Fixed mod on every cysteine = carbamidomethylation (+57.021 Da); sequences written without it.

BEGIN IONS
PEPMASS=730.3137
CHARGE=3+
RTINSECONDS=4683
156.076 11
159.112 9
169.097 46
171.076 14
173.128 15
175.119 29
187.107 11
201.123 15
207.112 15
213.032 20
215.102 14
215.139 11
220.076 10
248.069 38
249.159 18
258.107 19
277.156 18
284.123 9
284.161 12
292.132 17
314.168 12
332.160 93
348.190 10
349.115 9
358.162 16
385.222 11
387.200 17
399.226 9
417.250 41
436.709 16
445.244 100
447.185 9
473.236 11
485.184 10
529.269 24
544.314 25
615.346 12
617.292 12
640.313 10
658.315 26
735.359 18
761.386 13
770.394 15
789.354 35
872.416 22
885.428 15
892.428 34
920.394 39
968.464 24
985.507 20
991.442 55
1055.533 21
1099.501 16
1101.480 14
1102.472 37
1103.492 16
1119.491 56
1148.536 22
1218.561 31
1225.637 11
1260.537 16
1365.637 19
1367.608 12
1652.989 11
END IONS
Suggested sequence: SCTSESTAFVQAMMEGSHTK
Confidence: 0.99
PTMs: only the fixed ones
Molecular formula: C88H141N25O34S3
Monoisotopic mass: 2187.9235 Da
Error: -1.9 ppm
Intensity explained: 30%
Bonds covered: 11 of 19
Neutral mass: 2187.919 Da
Residues whose order the peaks leave open: S1-C2, S4-A8, G16-S17, H18-K20
Peak assignments:
ion	m/z
y3+	385.222
y5+	529.269
y6+	658.315
y7+	789.354
y8+	920.394
y9+	991.442
y10+	1119.491
y11+	1218.561
y12+	1365.637
b2+	248.069
b3+	349.115
y6-H2O+	640.313
y10-H2O+	1101.480
y10-NH3+	1102.472
a2+	220.076

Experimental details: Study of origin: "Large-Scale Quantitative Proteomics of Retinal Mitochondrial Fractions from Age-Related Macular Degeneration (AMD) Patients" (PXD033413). The biological source of the sample is Homo sapiens. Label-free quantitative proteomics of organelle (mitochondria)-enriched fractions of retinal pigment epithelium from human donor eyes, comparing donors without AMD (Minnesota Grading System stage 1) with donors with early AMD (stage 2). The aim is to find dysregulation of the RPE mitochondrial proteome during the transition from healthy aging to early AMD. The sample: material: retinal pigment epithelium, organelle-enriched fraction; clinical group: no AMD (Minnesota Grading System stage 1). The digest was prepared with trypsin. Instrument of acquisition: Orbitrap Fusion Lumos.